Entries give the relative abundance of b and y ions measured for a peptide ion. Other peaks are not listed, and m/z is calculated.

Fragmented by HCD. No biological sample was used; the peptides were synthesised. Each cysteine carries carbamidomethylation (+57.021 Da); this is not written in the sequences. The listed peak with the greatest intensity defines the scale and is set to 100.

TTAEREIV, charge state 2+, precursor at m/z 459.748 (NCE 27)
118.086 = 18 (y1)
203.103 = 34 (b2)
344.667 = 6 (b6++)
516.314 = 6 (y4)
645.357 = 15 (y5)
688.326 = 17 (b6)
716.394 = 100 (y6)
801.410 = 15 (b7)
817.441 = 12 (y7)

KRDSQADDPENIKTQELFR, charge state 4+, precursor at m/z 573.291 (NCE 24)
175.119 = 11 (y1)
343.683 = 14 (b6++)
400.230 = 5 (b3)
401.196 = 19 (b7++)
458.710 = 79 (b8++)
458.917 = 40 (y11+++)
461.261 = 8 (y7++)
497.260 = 11 (y12+++)
559.281 = 6 (y14+++)
571.757 = 8 (b10++)
574.825 = 17 (y9++)
576.283 = 7 (b15+++)
628.779 = 15 (b11++)
639.346 = 8 (y10++)
685.321 = 18 (b12++)
687.872 = 100 (y11++)
745.386 = 26 (y12++)
749.368 = 7 (b13++)
793.420 = 18 (y6)
802.899 = 24 (y13++)
838.418 = 16 (y14++)
916.412 = 9 (b8)
921.515 = 10 (y7)

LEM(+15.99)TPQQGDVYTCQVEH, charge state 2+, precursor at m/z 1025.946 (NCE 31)
156.077 = 60 (y1)
243.134 = 28 (b2)
285.119 = 39 (y2)
384.188 = 26 (y3)
390.169 = 59 (b3)
491.217 = 37 (b4)
512.246 = 14 (y4)
588.270 = 3 (b5)
668.285 = 3 (y11++)
672.277 = 32 (y5)
716.328 = 6 (b6)
732.315 = 3 (y12++)
773.325 = 60 (y6)
780.841 = 100 (y13++)
831.365 = 17 (y14++)
844.387 = 10 (b7)
936.388 = 68 (y7)
1016.435 = 4 (b9)
1035.456 = 33 (y8)
1115.504 = 5 (b10)
1150.483 = 17 (y9)
1207.505 = 75 (y10)
1278.567 = 3 (b11)
1335.563 = 20 (y11)
1463.622 = 4 (y12)
1560.675 = 85 (y13)
1661.722 = 8 (y14)

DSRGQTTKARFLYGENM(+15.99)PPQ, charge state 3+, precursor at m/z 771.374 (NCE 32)
147.076 = 3 (y1)
203.066 = 1 (b2)
244.129 = 29 (y2)
272.627 = 1 (b5++)
341.182 = 100 (y3)
359.167 = 1 (b3)
416.189 = 1 (b4)
473.241 = 1 (b9++)
488.217 = 1 (y4)
544.247 = 1 (b5)
551.292 = 1 (b10++)
624.826 = 1 (b11++)
645.295 = 1 (b6)
681.368 = 3 (b12++)
746.343 = 1 (b7)
762.900 = 3 (b13++)
791.410 = 1 (b14++)
834.414 = 1 (y14++)
855.932 = 7 (b15++)
874.438 = 1 (b8)
912.953 = 18 (b16++)
945.475 = 1 (b9)
977.478 = 1 (y17++)
986.471 = 22 (b17++)
1034.997 = 1 (b18++)

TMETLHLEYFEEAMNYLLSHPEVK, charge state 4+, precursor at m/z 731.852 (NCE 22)
147.113 = 1 (y1)
233.095 = 22 (b2)
246.181 = 3 (y2)
348.687 = 1 (y6++)
362.138 = 4 (b3)
413.710 = 1 (b7++)
461.771 = 1 (y8++)
467.911 = 1 (y12+++)
472.277 = 3 (y4)
478.231 = 5 (b8++)
510.926 = 2 (y13+++)
543.303 = 2 (y9++)
553.940 = 2 (y14+++)
559.763 = 5 (b9++)
600.325 = 3 (y10++)
602.963 = 3 (y15+++)
609.336 = 1 (y5)
633.297 = 3 (b10++)
657.317 = 3 (y16+++)
665.845 = 8 (y11++)
696.367 = 2 (y6)
697.818 = 7 (b11++)
701.363 = 9 (y12++)
738.026 = 1 (y18+++)
762.340 = 5 (b12++)
765.885 = 15 (y13++)
783.712 = 3 (y19+++)
797.858 = 3 (b13++)
809.452 = 4 (y7)
821.407 = 3 (y20+++)
830.406 = 12 (y14++)
855.089 = 11 (y21+++)
898.104 = 100 (y22+++)
903.940 = 8 (y15++)
922.536 = 2 (y8)
941.784 = 10 (y23+++)
955.455 = 4 (b8)
985.472 = 5 (y16++)
1049.993 = 2 (y17++)
1118.519 = 4 (b9)
1265.587 = 1 (b10)

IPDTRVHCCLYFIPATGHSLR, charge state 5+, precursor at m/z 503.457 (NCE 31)
175.119 = 5 (y1)
211.144 = 3 (b2)
256.651 = 5 (y4++)
280.156 = 13 (y8+++)
285.161 = 3 (y5++)
288.203 = 3 (y2)
317.851 = 1 (y9+++)
326.171 = 2 (b3)
335.685 = 12 (y6++)
371.204 = 12 (y7++)
375.235 = 10 (y3)
380.508 = 3 (b9+++)
418.202 = 1 (b10+++)
419.730 = 100 (y8++)
421.228 = 2 (y11+++)
476.272 = 4 (y9++)
490.243 = 3 (b8++)
512.294 = 7 (y4)
549.806 = 1 (y10++)
569.315 = 20 (y5)
570.258 = 47 (b9++)
583.320 = 1 (b5)
615.304 = 1 (b15+++)
626.800 = 42 (b10++)
631.338 = 2 (y11++)
670.363 = 40 (y6)
682.388 = 2 (b6)
708.332 = 38 (b11++)
741.400 = 26 (y7)
768.377 = 7 (y19+++)
781.866 = 13 (b12++)
819.447 = 3 (b7)
838.453 = 26 (y8)
951.537 = 1 (y9)
979.478 = 1 (b8)
1139.508 = 1 (b9)
1252.593 = 1 (b10)

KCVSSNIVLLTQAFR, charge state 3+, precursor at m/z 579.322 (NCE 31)
175.119 = 15 (y1)
311.669 = 4 (y5++)
322.187 = 11 (y2)
338.658 = 4 (b6++)
368.211 = 2 (y6++)
388.201 = 3 (b3)
393.224 = 17 (y3)
395.200 = 14 (b7++)
424.753 = 1 (y7++)
444.734 = 17 (b8++)
475.233 = 2 (b4)
501.276 = 10 (b9++)
521.283 = 28 (y4)
562.265 = 2 (b5)
608.342 = 5 (b11++)
622.331 = 96 (y5)
676.308 = 72 (b6)
735.415 = 82 (y6)
789.392 = 94 (b7)
848.499 = 100 (y7)
888.461 = 49 (b8)
947.567 = 23 (y8)
1001.545 = 24 (b9)

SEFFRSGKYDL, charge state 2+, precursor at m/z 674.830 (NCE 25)
132.102 = 2 (y1)
217.082 = 24 (b2)
247.129 = 9 (y2)
364.150 = 8 (b3)
410.192 = 10 (y3)
470.238 = 3 (b8++)
493.259 = 1 (y8++)
551.769 = 46 (b9++)
566.793 = 33 (y9++)
595.309 = 2 (y5)
609.283 = 100 (b10++)
631.314 = 3 (y10++)
667.320 = 8 (b5)
682.341 = 5 (y6)
754.352 = 4 (b6)
811.373 = 6 (b7)
838.442 = 7 (y7)
939.468 = 40 (b8)
985.510 = 8 (y8)
1102.532 = 8 (b9)
1132.579 = 15 (y9)

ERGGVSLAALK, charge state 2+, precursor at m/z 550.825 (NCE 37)
147.113 = 63 (y1)
260.197 = 36 (y2)
286.151 = 5 (b2)
293.651 = 1 (b6++)
331.234 = 13 (y3)
350.193 = 10 (b7++)
385.711 = 14 (b8++)
400.194 = 1 (b4)
402.271 = 8 (y4)
421.230 = 2 (b9++)
486.303 = 8 (y10++)
499.262 = 3 (b5)
515.355 = 2 (y5)
586.294 = 22 (b6)
602.387 = 4 (y6)
699.378 = 45 (b7)
701.456 = 1 (y7)
758.477 = 1 (y8)
770.416 = 62 (b8)
815.499 = 4 (y9)
841.453 = 100 (b9)
954.537 = 17 (b10)

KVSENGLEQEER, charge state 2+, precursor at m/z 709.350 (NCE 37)
175.119 = 37 (y1)
228.171 = 12 (b2)
304.162 = 31 (y2)
315.203 = 3 (b3)
433.204 = 7 (y3)
444.245 = 3 (b4)
558.288 = 1 (b5)
561.263 = 24 (y4)
615.310 = 1 (b6)
645.302 = 1 (y11++)
690.305 = 18 (y5)
728.394 = 1 (b7)
803.389 = 9 (y6)
857.436 = 2 (b8)
860.411 = 38 (y7)
974.454 = 33 (y8)
1103.496 = 14 (y9)
1190.528 = 100 (y10)
1289.597 = 30 (y11)

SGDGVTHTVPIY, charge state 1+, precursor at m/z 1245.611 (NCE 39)
145.061 = 21 (b2)
260.088 = 28 (b3)
295.165 = 7 (y2)
317.109 = 80 (b4)
392.218 = 18 (y3)
416.178 = 33 (b5)
517.225 = 40 (b6)
654.284 = 100 (b7)
755.332 = 65 (b8)
854.400 = 4 (b9)

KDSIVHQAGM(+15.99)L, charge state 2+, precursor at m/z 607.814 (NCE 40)
132.102 = 29 (y1)
244.129 = 75 (b2)
272.160 = 51 (b5++)
279.137 = 39 (y2)
331.161 = 22 (b3)
336.159 = 21 (y3)
340.690 = 31 (b6++)
404.719 = 59 (b7++)
407.196 = 6 (y4)
440.238 = 18 (b8++)
444.245 = 15 (b4)
468.749 = 48 (b9++)
535.254 = 13 (y5)
542.266 = 3 (b10++)
543.314 = 33 (b5)
672.313 = 37 (y6)
680.373 = 100 (b6)
771.382 = 11 (y7)
879.468 = 10 (b8)
936.490 = 13 (b9)
971.498 = 9 (y9)
1086.525 = 6 (y10)

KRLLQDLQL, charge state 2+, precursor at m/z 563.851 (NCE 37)
132.102 = 9 (y1)
256.189 = 1 (b4++)
260.160 = 5 (y2)
285.203 = 3 (b2)
320.219 = 2 (b5++)
373.245 = 1 (y3)
377.732 = 31 (b6++)
398.287 = 3 (b3)
434.274 = 5 (b7++)
498.303 = 2 (b8++)
511.371 = 8 (b4)
639.430 = 18 (b5)
754.457 = 100 (b6)
867.541 = 23 (b7)
995.600 = 6 (b8)

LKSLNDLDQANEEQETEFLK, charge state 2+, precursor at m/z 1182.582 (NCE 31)
147.113 = 50 (y1)
242.186 = 80 (b2)
260.197 = 62 (y2)
329.218 = 47 (b3)
407.265 = 100 (y3)
442.302 = 15 (b4)
536.308 = 49 (y4)
556.345 = 22 (b5)
637.356 = 90 (y5)
671.372 = 70 (b6)
735.857 = 4 (b13++)
766.398 = 43 (y6)
784.456 = 34 (b7)
799.886 = 9 (b14++)
847.399 = 4 (y14++)
864.408 = 10 (b15++)
894.457 = 45 (y7)
899.483 = 80 (b8)
914.932 = 8 (b16++)
961.934 = 9 (y16++)
979.453 = 14 (b17++)
1023.499 = 43 (y8)
1027.542 = 26 (b9)
1052.987 = 10 (b18++)
1061.992 = 5 (y18++)
1098.579 = 29 (b10)
1109.529 = 6 (b19++)
1126.040 = 21 (y19++)
1152.542 = 43 (y9)
1212.622 = 17 (b11)
1266.585 = 78 (y10)
1337.622 = 83 (y11)
1341.664 = 19 (b12)
1465.681 = 59 (y12)
1470.707 = 18 (b13)
1580.708 = 74 (y13)
1598.766 = 7 (b14)
1693.792 = 36 (y14)
1727.808 = 9 (b15)
1808.818 = 26 (y15)
1922.861 = 21 (y16)
1957.899 = 6 (b17)